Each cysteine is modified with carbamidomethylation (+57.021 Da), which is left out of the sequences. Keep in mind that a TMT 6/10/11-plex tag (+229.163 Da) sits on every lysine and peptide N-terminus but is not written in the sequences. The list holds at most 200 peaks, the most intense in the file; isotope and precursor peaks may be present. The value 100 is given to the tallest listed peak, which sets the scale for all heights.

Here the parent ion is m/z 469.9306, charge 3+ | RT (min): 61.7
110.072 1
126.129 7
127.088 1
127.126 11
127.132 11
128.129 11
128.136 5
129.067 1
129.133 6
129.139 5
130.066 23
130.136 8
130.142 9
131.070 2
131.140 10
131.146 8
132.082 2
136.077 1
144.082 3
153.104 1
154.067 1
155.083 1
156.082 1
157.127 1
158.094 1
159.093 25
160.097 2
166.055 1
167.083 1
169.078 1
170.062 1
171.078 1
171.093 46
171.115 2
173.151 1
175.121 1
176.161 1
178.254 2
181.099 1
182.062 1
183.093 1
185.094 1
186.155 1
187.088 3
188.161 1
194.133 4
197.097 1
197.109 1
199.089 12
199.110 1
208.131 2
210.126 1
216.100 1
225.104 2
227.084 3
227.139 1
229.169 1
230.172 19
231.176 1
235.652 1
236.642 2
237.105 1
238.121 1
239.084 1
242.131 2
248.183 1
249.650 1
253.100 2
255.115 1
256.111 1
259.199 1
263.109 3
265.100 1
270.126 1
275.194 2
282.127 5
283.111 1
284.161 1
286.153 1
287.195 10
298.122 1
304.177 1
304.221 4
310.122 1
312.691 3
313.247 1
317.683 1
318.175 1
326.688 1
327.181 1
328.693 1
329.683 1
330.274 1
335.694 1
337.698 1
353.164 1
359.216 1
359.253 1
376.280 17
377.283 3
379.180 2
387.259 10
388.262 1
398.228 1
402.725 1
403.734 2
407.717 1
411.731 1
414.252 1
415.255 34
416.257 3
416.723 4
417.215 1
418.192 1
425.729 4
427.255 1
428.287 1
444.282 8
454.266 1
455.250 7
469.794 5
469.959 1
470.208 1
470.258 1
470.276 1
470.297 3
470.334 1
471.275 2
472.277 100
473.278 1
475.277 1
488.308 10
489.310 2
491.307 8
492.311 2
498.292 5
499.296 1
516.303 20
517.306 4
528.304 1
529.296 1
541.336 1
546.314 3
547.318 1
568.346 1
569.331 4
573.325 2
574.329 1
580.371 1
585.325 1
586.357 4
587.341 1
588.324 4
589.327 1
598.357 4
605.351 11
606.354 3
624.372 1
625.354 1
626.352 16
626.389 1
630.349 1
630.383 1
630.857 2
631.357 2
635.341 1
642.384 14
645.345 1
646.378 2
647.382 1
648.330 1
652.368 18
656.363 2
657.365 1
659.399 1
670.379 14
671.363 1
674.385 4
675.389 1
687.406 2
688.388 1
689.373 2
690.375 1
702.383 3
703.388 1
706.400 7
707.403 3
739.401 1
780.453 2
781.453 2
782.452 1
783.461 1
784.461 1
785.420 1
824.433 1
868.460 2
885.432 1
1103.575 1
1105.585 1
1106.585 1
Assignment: GQTWTNDK
P(correct): 99%
PTMs: only the fixed ones; Formula: C56[13C]8H100N14[15N]2O19; Theoretical neutral mass: 1406.7560 Da; Explained intensity: 41%; Bonds covered: 7 of 7; Protein match: Acetamidase/Formamidase (Dhaf_3981, B8FSX8); Position in protein: 129-136; Species: Desulfitobacterium hafniense; Neutral mass: 1406.770 Da; Order not shown by the fragments: none
Interpreted peaks:
126.129  reporter ion
127.126  reporter ion
127.132  reporter ion
128.129  reporter ion
128.136  reporter ion
129.133  reporter ion
129.139  reporter ion
130.136  reporter ion
130.142  reporter ion
131.140  reporter ion
131.146  reporter ion
159.093  Imm-W
160.097  Imm-W isotope
230.172  tag ion
231.176  tag ion isotope
259.199  a1
287.195  b1
359.253  y1-NH3
376.280  y1
377.283  y1 isotope
387.259  a2
388.262  a2 isotope
398.228  b2-NH3
415.255  b2
416.257  b2 isotope
488.308  a3
489.310  a3 isotope
491.307  y2
492.311  y2 isotope
498.292  b3-H2O
499.296  b3-H2O isotope
516.303  b3
517.306  b3 isotope
587.341  y3-H2O
588.324  y3-NH3
589.327  y3-NH3 isotope
605.351  y3
606.354  y3 isotope
674.385  a4
675.389  a4 isotope
688.388  y4-H2O
689.373  y4-NH3
690.375  y4-NH3 isotope
702.383  b4
703.388  b4 isotope
706.400  y4
707.403  y4 isotope
785.420  b5-H2O
1103.575  y7-H2O

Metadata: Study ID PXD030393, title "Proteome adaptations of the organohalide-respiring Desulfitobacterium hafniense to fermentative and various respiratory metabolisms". Sample species: Desulfitobacterium hafniense DCB-2. Digested with trypsin. Measured on Orbitrap Fusion Lumos (HCD).